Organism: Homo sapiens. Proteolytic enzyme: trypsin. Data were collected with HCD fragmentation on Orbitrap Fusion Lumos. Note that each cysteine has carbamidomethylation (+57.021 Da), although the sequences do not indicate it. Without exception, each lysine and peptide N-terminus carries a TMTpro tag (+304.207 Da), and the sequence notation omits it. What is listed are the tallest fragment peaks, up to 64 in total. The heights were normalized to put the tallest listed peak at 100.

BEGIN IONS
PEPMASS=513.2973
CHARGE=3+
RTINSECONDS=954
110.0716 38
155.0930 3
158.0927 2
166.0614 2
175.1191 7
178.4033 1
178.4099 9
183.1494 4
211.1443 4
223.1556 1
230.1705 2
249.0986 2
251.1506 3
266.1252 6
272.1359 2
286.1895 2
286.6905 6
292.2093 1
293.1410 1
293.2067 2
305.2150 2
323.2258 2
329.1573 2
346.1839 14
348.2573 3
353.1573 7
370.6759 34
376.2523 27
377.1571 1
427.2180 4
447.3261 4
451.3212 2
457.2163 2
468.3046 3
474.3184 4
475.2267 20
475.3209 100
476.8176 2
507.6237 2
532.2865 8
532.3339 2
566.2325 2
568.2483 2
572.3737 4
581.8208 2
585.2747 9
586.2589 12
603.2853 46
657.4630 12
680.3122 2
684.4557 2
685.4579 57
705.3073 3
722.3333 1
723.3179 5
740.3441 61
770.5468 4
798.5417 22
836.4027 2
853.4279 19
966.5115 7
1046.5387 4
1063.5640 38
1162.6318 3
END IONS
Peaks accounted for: 175.1191 y1; 346.1839 y3; 475.2267 y4; 603.2853 y5; 740.3441 y6; 370.6759 y6 2+; 853.4279 y7; 427.2180 y7 2+; 966.5115 y8; 1063.5640 y9; 532.2865 y9 2+; 1162.6318 y10; 581.8208 y10 2+; 376.2523 b1; 475.3209 b2; 572.3737 b3; 685.4579 b4; 798.5417 b5; 468.3046 b6 2+; 532.3339 b7 2+; 158.0927 y1-NH3; 272.1359 y2-NH3; 329.1573 y3-NH3; 457.2163 y4-H2O; 585.2747 y5-H2O; 586.2589 y5-NH3; 293.1410 y5-H2O 2+; 722.3333 y6-H2O; 723.3179 y6-NH3; 836.4027 y7-NH3; 1046.5387 y9-NH3; 348.2573 a1; 447.3261 a2; 657.4630 a4; 770.5468 a5; 507.6237 prec-NH3 3+; 183.1494 PL-CO internal; 211.1443 PL internal; 223.1556 IH-CO internal; 251.1506 IH internal; 266.1252 HQ internal; 110.0716 imm. H; 305.2150 whole tag
Interpretation: AVPLIHQEGNR (99%)
Formula: C61[13C]7H113N19[15N]2O19
Calculated monoisotopic mass: 1536.8697 Da
Mass error: +0.2 ppm
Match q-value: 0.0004
Protein match: AH receptor-interacting protein (AIP, O00170)
Protein positions: 178-188
Protein's organism: Homo sapiens
Order taken from the database: G9-N10